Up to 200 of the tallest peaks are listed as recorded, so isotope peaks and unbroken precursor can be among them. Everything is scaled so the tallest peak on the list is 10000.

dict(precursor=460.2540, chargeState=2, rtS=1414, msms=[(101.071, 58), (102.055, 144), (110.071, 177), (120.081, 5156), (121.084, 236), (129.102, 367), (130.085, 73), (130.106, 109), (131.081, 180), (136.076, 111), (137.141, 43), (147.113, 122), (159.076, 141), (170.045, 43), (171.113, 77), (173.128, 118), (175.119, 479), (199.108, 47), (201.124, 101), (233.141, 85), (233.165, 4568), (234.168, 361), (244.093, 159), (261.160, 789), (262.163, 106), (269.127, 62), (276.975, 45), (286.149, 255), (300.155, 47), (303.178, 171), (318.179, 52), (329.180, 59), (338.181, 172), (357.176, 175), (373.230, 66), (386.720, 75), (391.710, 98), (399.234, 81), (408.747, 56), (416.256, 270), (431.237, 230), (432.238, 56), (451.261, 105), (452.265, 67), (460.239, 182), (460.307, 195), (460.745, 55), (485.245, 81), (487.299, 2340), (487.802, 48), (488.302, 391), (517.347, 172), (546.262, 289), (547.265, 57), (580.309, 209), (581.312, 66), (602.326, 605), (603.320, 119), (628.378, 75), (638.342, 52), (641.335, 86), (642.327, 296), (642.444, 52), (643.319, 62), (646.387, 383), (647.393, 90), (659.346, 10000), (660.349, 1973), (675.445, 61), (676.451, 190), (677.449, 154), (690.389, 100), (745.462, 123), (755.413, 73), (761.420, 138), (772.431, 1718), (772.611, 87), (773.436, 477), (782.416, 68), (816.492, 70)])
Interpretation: FLGDALQR
Match probability: 0.99
Runners-up: none in contention
Formula: C41H66N12O12 | Mass error: +1.2 ppm | Share of listed intensity explained: 83% | Backbone bonds with an ion: 6 of 7 | Protein: Phosphoribosylformylglycinamidine synthase (Amuc_0535, B2UP03) | Position in protein: 73-80 | Measured neutral mass: 918.493 Da | Residues the ladder does not order: A5-L6
What each peak is: 101.071: Imm-Q | 120.081: Imm-F | 121.084: Imm-F 13C | 171.113: internal LG | 175.119: y1 | 233.165: a2 | 234.168: a2 13C | 244.093: internal GDA | 261.160: b2 | 262.163: b2 13C | 286.149: y2-NH3 | 300.155: internal DAL | 303.178: y2 | 318.179: b3 | 357.176: internal LGDA | 386.720: y7^2 | 399.234: y3-NH3 | 487.299: y4 | 488.302: y4 13C | 602.326: y5 | 641.335: y6-H2O | 642.327: y6-NH3 | 659.346: y6 | 660.349: y6 13C | 772.431: y7 | 773.436: y7 13C
Likely co-fragmented peptide: SLHIEPTEDAVETLRK (4+, m/z 460.25): 147.113: y1 | 201.124: b2 | 338.181: b3 | 517.347: y4 | 580.309: b5 | 646.387: y5 | 816.492: y7

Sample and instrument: Species sampled: Akkermansia muciniphila ATCC BAA-835. Sample conditions: strain: MucT (ATCC BAA-835); material: cells; medium: basal medium; treatment: vehicle control; time: 21 h. Digest: trypsin. The peptide ions were fragmented by HCD; the mass spectrometer was Orbitrap Exploris 480.